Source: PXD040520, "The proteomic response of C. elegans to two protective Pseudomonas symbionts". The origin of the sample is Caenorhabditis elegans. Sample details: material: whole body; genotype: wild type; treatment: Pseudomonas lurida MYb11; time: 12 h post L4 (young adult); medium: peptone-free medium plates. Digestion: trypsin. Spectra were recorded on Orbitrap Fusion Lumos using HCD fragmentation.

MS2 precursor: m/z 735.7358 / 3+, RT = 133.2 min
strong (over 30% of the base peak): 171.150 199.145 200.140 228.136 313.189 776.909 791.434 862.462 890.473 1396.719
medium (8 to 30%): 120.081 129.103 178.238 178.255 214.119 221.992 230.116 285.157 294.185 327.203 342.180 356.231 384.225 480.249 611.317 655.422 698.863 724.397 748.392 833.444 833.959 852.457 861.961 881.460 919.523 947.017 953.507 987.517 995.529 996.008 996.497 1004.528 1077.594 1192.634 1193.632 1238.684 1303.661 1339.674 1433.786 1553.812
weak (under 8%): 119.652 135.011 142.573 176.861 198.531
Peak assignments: y2 +FK at 294.185; y4 +GE at 480.249; y7 +PLT at 791.434; y8 +K at 919.523; y10 +SA at 1077.594; y11 +D at 1192.634; y13 +GF at 1396.719; y13^2+ at 698.863; y14^2+ +V at 748.392; y15^2+ +G at 776.909; y16^2+ +L at 833.444; y17^2+ +G at 861.961; y18^2+ +G at 890.473; y19^2+ +I at 947.017; b2 +VV at 199.145; b3 +N at 313.189; y1-H2O at 129.103; y18-H2O^2+ at 881.460; y20-NH3^2+ at 995.529; a2 at 171.150; internal-AK at 200.140; internal-VN at 214.119; internal-NI at 228.136; internal-NIG at 285.157; internal-VNI at 327.203; internal-NIGG at 342.180; internal-VNIG at 384.225; immonium F at 120.081; y17^2+ iso1 at 862.462; y11 iso1 at 1193.632
Suggested sequence: VVNIGGLGVGFDSAKPLTGEFK 99%
PTMs: none | Molecular formula: C101H161N25O30 | Calculated mass: 2204.1841 Da | Precursor mass error: +0.7 ppm | Matched intensity: 76% | Cleavages seen: 14 of 21 | Source protein: UDP-glucuronosyltransferase (ugt-62, Q21603) | Protein positions: 270-291 | Protein's organism: Caenorhabditis elegans | Order taken from the database: G10-F11, S13-A14, P16-T18, G19-E20, F21-K22